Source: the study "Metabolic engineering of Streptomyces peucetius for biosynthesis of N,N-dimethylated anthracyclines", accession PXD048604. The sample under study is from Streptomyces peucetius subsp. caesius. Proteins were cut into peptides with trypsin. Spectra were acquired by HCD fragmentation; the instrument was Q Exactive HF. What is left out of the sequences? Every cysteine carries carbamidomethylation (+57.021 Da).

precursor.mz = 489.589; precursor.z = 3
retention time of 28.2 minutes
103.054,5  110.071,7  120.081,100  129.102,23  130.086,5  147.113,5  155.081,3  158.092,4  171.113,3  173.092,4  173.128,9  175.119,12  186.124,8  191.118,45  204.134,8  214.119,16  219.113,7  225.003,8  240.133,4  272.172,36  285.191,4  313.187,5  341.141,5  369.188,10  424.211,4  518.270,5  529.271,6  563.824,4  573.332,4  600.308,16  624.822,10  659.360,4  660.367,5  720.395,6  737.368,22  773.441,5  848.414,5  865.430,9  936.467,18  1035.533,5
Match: AFGGVVAQHAQEPR, very high
Modified residues: none
Chemical formula: C64H99N21O19
Backbone bonds with an ion: 9 of 13
Protein: Dihydroorotase (pyrC, A0ABY6I269)
Species: Streptomyces peucetius
Neutral mass: 1465.745 Da
Order not fixed by the main ion series: A1-F2, G3-V5, Q11-E12
Peak identities:
103.054,5(unassigned)  110.071,7(imm H)  120.081,100(imm F)  129.102,23(unassigned)  130.086,5(unassigned)  147.113,5(unassigned)  155.081,3(unassigned)  158.092,4(y(1)-NH3)  171.113,3(int(VA))  173.092,4(unassigned)  173.128,9(unassigned)  175.119,12(y(1))  186.124,8(unassigned)  191.118,45(a(2))  204.134,8(unassigned)  214.119,16(int(GGV))  219.113,7(b(2))  225.003,8(unassigned)  240.133,4(unassigned)  272.172,36(y(2))  285.191,4(unassigned)  313.187,5(int(GGVV))  341.141,5(unassigned)  369.188,10(y(6)²⁺)  424.211,4(y(7)-H2O²⁺)  518.270,5(y(9)²⁺)  529.271,6(y(4))  563.824,4(unassigned)  573.332,4(unassigned)  600.308,16(y(5))  624.822,10(y(12)²⁺)  659.360,4(unassigned)  660.367,5(unassigned)  720.395,6(unassigned)  737.368,22(y(6))  773.441,5(unassigned)  848.414,5(unassigned)  865.430,9(y(7))  936.467,18(y(8))  1035.533,5(y(9))